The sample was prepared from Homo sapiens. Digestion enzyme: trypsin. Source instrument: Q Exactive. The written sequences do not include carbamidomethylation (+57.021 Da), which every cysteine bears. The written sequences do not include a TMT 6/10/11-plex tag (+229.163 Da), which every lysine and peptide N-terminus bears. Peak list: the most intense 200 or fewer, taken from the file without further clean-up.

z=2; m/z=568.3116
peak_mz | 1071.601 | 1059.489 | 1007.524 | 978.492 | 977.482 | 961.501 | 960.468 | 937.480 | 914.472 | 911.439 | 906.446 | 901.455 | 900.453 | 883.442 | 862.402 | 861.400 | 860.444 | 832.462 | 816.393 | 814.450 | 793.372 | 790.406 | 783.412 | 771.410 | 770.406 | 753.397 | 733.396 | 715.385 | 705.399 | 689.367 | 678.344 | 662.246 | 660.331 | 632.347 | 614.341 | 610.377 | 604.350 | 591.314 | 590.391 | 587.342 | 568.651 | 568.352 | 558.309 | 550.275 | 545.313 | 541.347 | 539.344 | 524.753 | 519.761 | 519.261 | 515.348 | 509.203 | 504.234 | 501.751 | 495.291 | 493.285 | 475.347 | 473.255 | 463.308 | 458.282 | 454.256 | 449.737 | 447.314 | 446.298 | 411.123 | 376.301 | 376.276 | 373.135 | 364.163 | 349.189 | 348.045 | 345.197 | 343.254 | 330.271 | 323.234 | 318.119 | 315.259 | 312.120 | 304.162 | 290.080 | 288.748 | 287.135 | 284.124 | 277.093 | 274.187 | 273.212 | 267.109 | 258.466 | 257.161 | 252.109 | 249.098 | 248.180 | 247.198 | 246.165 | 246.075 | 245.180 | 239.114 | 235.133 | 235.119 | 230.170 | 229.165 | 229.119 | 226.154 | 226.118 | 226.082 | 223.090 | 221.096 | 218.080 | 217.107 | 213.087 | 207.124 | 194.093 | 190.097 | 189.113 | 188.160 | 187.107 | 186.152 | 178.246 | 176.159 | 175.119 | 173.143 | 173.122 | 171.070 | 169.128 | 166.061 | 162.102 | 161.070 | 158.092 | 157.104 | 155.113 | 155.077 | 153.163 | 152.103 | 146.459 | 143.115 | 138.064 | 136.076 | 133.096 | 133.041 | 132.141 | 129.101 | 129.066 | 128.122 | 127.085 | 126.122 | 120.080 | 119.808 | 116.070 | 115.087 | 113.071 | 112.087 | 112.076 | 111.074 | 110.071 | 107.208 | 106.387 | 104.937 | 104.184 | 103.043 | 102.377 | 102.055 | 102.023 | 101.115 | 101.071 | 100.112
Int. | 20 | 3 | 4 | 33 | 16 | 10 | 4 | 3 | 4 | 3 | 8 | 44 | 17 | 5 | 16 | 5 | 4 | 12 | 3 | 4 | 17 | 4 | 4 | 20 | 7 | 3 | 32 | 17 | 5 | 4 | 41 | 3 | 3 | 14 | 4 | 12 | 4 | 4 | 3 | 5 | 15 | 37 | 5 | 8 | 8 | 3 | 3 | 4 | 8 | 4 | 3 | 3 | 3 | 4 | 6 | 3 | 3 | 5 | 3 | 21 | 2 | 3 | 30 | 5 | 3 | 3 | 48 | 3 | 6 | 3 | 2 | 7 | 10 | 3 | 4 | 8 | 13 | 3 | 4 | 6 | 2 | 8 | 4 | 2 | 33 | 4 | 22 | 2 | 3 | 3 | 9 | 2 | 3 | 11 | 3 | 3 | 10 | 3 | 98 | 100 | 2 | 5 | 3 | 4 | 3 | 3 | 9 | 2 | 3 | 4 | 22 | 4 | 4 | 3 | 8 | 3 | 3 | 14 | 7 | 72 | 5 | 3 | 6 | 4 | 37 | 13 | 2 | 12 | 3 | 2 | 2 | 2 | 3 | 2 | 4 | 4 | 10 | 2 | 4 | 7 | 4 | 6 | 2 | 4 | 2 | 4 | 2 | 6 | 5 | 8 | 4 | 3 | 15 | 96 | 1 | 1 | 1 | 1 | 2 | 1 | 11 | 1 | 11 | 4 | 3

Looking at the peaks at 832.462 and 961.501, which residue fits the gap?
That is a gap of 129.039, so it matches glutamate (E) (residue mass 129.043).

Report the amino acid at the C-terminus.
Arginine (R).

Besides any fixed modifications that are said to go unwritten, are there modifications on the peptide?
No.

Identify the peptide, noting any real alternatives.
IDSSTVER
Reliability: 0.99

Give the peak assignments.
230.170: cleaved tag
175.119: y1
678.344: y6
733.396: b5
458.282: b2
793.372: y7
715.385: b5-18
632.347: b4
315.259: a1
158.092: y1-17
832.462: b6
102.055: imm. E
343.254: b1
961.501: b7
287.135: y2-17
545.313: b3
705.399: a5
614.341: b4-18
604.350: a4
814.450: b6-18
112.087: imm. R-17
591.314: y5
304.162: y2
660.331: y6-18
126.122: reporter
128.122: reporter